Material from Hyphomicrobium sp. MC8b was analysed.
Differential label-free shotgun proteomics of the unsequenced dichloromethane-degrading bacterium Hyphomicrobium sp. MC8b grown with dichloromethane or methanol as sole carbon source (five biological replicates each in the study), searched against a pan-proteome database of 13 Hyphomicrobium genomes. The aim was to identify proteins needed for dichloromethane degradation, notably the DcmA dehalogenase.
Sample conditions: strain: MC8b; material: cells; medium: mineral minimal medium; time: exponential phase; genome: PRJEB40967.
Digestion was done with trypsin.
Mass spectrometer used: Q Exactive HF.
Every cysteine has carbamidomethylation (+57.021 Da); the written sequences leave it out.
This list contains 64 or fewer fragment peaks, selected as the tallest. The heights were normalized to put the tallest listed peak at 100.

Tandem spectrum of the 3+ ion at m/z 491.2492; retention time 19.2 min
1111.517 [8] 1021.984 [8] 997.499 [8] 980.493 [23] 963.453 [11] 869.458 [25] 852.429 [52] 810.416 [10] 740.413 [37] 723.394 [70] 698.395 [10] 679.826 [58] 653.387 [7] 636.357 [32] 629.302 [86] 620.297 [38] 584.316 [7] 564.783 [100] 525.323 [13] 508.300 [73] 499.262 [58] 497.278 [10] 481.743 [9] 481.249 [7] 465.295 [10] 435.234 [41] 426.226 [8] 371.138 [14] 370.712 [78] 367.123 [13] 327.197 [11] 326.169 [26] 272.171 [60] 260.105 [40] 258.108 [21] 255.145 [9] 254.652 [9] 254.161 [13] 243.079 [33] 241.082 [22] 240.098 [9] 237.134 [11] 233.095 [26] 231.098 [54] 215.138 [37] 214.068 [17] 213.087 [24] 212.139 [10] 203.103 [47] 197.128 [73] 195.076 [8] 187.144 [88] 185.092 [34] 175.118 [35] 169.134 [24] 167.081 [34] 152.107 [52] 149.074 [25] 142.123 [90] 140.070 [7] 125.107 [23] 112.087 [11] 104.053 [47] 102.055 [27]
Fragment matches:
| m/z | ion |
|---|---|
| 175.12 | y1+ |
| 272.17 | y2+ |
| 525.32 | y4+ |
| 653.39 | y6+ |
| 327.20 | y6++ |
| 740.41 | y7+ |
| 370.71 | y7++ |
| 869.46 | y8+ |
| 435.23 | y8++ |
| 499.26 | y9++ |
| 564.78 | y10++ |
| 629.30 | y11++ |
| 679.83 | y12++ |
| 215.14 | b2+ |
| 254.16 | y2-H2O+ |
| 255.15 | y2-NH3+ |
| 508.30 | y4-NH3+ |
| 254.65 | y4-NH3++ |
| 636.36 | y6-NH3+ |
| 723.39 | y7-NH3+ |
| 852.43 | y8-NH3+ |
| 426.23 | y8-H2O++ |
| 980.49 | y9-NH3+ |
| 1111.52 | y10-NH3+ |
| 620.30 | y11-H2O++ |
| 197.13 | b2-H2O+ |
| 326.17 | b3-H2O+ |
| 187.14 | a2+ |
| 203.10 | int TE-CO |
| 213.09 | int TE-H2O |
| 231.10 | int TE |
| 240.10 | int QE-H2O |
| 258.11 | int QE |
| 260.11 | int MQ |
| 102.06 | imm(E) |
| 104.05 | imm(M) |
| 112.09 | imm(R-NH3) |
Proposed sequence: LTEMQESGAPRPR
How sure: 0.99
Next best: n/a
Mods: none; Elemental formula: C60H102N20O21S; Calculated mass: 1470.7249 Da; Mass error: +0.6 ppm; Bonds covered: 10 of 12